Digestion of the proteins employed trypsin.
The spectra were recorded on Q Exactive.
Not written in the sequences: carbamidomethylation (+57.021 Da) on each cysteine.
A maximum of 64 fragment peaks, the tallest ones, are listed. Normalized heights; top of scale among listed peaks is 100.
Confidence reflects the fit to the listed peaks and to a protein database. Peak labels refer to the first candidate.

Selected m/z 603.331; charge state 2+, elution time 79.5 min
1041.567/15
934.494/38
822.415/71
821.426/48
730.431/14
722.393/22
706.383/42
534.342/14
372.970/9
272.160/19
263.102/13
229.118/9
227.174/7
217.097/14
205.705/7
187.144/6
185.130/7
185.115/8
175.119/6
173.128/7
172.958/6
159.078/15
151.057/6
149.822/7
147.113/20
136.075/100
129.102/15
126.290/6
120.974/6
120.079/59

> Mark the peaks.
120.079 (imm. F), 159.078 (b2), 175.119 (y1), 272.160 (b3), 534.342 (y4), 706.383 (y6), 821.426 (y7), 934.494 (y8)

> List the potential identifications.
TGLLDGDVFLR
How sure: 99%